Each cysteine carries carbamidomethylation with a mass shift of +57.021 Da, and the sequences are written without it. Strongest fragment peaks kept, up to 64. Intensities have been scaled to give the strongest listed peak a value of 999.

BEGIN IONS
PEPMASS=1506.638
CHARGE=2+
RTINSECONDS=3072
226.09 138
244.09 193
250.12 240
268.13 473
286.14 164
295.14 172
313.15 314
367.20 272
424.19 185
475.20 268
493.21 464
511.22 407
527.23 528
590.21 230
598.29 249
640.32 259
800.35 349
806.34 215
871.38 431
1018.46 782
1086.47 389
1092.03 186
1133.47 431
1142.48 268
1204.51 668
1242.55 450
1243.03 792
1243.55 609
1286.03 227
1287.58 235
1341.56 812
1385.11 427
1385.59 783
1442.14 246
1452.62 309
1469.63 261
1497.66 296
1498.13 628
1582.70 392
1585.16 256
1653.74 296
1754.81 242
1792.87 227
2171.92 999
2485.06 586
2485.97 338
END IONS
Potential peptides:
#1 ENPTSPSQPCCTALQHADFACLCGYK | very high
Elemental formula: C125H190N36O43S4
Theoretical neutral mass: 3011.2670 Da
Explained intensity: 72%
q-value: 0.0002
Precursor neutral mass: 3011.261 Da
Order not fixed by the main ion series: P3-T4, P6-Q8, P9-C11, G24-K26
Explained peaks: 226.09 -> b_2-H2O+; 244.09 -> b_2+; 268.13 -> int(PTS-H2O); 286.14 -> int(PTS); 313.15 -> a_3+; 367.20 -> y_3+; 424.19 -> b_4-H2O+; 511.22 -> b_5-H2O+; 527.23 -> y_4+; 590.21 -> int(PCCTA); 598.29 -> int(PTSPSQ); 640.32 -> y_5+; 800.35 -> y_6+; 871.38 -> y_7+; 1018.46 -> y_8+; 1086.47 -> y_18++; 1133.47 -> y_9+; 1204.51 -> y_10+; 1242.55 -> y_21++; 1243.55 -> b_22++; 1286.03 -> y_22++; 1341.56 -> y_11+; 1385.11 -> y_24++; 1442.14 -> y_25++; 1452.62 -> y_12-NH3+; 1469.63 -> y_12+; 1497.66 -> p-H2O++; 1498.13 -> p-NH3++; 1582.70 -> y_13+; 1653.74 -> y_14+; 1754.81 -> y_15+; 2171.92 -> y_18+

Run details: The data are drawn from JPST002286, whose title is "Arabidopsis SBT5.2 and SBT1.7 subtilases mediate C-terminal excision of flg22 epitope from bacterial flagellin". Sample conditions: organism: Arabidopsis thaliana; strain: Columbia; material: submerged culture medium; genotype: wild type; medium: B5 liquid medium with 1% sucrose; extract: Lys-C/trypsin digest. The enzyme used for digestion was trypsin. How were the spectra acquired? On Q Exactive, using HCD.